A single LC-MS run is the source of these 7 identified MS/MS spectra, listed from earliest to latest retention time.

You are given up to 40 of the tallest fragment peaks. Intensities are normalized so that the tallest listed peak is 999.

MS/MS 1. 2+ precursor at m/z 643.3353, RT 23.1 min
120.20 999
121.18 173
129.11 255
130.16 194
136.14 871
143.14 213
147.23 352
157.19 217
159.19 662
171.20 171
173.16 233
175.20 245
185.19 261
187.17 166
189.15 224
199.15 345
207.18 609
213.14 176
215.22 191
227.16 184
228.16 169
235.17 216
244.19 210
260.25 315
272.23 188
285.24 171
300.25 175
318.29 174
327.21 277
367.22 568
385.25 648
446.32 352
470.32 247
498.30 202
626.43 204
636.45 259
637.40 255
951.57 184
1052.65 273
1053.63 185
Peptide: STFSNITSTSIK
Probability correct: 0.90
Also possible: none found
Species: Apis mellifera
Identified fragments: 120.20 is immonium F | 129.11 is y1-H2O | 147.23 is y1 | 171.20 is b2-H2O | 189.15 is b2 | 260.25 is y2 | 318.29 is b3-H2O | 636.45 is y6

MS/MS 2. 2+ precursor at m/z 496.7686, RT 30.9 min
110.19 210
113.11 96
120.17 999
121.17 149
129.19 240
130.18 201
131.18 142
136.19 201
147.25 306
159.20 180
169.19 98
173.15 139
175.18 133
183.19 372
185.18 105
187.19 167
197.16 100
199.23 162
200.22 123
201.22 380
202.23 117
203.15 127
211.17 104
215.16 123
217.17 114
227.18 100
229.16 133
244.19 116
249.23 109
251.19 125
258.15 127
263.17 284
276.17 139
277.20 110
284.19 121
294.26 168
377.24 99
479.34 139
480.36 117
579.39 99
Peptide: EVFDLIEK
Probability correct: 0.90
Also possible: none found
Species: Apis mellifera
Identified fragments: 120.17 is immonium F | 129.19 is y1-H2O | 147.25 is y1 | 201.22 is a2 | 211.17 is b2-H2O | 229.16 is b2 | 258.15 is y2-H2O | 276.17 is y2

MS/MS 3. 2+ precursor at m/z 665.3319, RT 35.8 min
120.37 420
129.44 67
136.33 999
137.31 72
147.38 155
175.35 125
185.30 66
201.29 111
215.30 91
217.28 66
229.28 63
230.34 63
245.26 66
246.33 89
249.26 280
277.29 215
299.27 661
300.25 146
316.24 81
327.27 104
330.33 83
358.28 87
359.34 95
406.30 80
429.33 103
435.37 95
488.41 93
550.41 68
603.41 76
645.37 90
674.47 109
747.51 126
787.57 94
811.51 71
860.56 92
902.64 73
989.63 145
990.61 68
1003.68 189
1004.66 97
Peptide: YYTDLADELVK
Probability correct: 0.99
Also possible: none found
Species: Apis mellifera
Identified fragments: 147.38 is y1 | 229.28 is y2-NH3 | 246.33 is y2 | 299.27 is a2 | 327.27 is b2 | 359.34 is y3 | 488.41 is y4 | 603.41 is y5 | 674.47 is y6 | 787.57 is y7 | 902.64 is y8 | 1003.68 is y9 | 1004.66 is y9 isotope

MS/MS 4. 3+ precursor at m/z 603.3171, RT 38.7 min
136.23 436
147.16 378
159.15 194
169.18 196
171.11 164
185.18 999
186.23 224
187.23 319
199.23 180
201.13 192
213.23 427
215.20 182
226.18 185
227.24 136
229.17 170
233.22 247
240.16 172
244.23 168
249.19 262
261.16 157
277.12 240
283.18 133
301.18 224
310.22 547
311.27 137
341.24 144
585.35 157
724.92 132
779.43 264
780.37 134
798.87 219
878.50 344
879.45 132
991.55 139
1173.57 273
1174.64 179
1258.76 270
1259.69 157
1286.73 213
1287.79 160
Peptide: VLFESPRPESWGIYK
Probability correct: 0.90
Also possible: none found
Species: Apis mellifera
Identified fragments: 136.23 is immonium Y | 147.16 is y1 | 159.15 is immonium W | 185.18 is a2 | 213.23 is b2 | 310.22 is y2 | 724.92 is y12^2 | 798.87 is y13^2

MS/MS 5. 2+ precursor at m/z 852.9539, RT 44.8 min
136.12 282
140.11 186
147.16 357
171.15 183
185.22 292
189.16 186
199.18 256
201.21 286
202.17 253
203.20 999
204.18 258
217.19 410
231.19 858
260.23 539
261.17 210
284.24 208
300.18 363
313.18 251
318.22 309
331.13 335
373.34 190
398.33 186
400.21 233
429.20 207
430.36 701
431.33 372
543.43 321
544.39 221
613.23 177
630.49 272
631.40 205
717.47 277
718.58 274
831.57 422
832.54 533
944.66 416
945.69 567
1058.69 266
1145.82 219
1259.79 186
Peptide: TESENSLLNSSIGLLK
Probability correct: 0.99
Also possible: none found
Species: Apis mellifera
Identified fragments: 147.16 is y1 | 203.20 is a2 | 231.19 is b2 | 260.23 is y2 | 300.18 is b3-H2O | 318.22 is b3 | 373.34 is y3 | 429.20 is b4-H2O | 430.36 is y4 | 543.43 is y5 | 630.49 is y6 | 717.47 is y7 | 831.57 is y8 | 944.66 is y9

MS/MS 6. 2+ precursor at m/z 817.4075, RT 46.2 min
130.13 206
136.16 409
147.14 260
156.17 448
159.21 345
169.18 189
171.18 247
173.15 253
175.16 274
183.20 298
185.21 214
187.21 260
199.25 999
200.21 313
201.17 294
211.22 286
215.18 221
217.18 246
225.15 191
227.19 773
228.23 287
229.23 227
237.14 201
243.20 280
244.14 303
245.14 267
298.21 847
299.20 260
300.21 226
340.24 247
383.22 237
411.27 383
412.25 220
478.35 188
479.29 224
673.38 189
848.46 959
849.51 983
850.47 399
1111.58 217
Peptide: IPEALFDPSMVQMR
Probability correct: 0.90
Also possible: none found
Species: Apis mellifera
Identified fragments: 175.16 is y1 | 183.20 is a2 | 211.22 is b2 | 340.24 is b3 | 383.22 is a4 | 411.27 is b4 | 848.46 is y7

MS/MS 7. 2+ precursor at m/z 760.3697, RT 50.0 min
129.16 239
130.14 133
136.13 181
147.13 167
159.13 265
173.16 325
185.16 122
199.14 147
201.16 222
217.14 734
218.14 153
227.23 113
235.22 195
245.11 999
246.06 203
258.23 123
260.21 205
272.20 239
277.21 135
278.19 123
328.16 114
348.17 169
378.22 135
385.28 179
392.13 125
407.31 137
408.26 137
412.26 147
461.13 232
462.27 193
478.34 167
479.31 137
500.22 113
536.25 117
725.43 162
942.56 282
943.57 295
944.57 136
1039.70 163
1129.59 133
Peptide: DEFSVSTFEAFLK
Probability correct: 0.99
Also possible: none found
Species: Apis mellifera
Identified fragments: 129.16 is y1-H2O | 147.13 is y1 | 217.14 is a2 | 227.23 is b2-H2O | 245.11 is b2 | 260.21 is y2 | 392.13 is b3 | 407.31 is y3 | 461.13 is b4-H2O | 478.34 is y4 | 942.56 is y8

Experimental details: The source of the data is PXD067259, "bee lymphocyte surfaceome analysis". Species: Apis mellifera. Digestion was done with trypsin. Recorded with HCD fragmentation (instrument: Orbitrap Exploris 240). Fragments were measured at unit resolution, so match them within 0.5 m/z.